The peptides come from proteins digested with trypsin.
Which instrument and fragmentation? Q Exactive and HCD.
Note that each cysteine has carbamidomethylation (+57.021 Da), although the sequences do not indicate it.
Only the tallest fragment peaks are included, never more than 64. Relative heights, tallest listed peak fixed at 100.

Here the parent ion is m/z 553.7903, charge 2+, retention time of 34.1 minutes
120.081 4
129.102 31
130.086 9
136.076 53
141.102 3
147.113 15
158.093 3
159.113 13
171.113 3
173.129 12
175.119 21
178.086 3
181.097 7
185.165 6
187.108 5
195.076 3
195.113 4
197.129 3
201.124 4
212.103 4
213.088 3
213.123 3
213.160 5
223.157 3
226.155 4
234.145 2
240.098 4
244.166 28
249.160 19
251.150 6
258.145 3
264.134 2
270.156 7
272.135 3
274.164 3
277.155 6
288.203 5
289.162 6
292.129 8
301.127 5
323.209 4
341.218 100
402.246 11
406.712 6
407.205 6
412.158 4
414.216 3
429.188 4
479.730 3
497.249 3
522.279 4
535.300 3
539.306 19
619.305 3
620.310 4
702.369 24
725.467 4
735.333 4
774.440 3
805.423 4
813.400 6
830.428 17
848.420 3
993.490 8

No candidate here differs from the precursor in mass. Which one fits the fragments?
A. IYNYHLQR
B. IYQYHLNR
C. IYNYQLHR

(B)

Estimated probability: 0.99
Peak annotations: 136.08 [immonium Y] | 158.09 [y1-NH3] | 175.12 [y1] | 249.16 [a2] | 270.16 [y4++] | 272.14 [y2-NH3] | 277.16 [b2] | 289.16 [y2] | 402.25 [y3] | 407.21 [y6-NH3++] | 414.22 [int. YHL] | 429.19 [int. QYH] | 497.25 [y7++] | 522.28 [y4-NH3] | 539.31 [y4] | 702.37 [y5] | 813.40 [y6-NH3] | 830.43 [y6] | 993.49 [y7]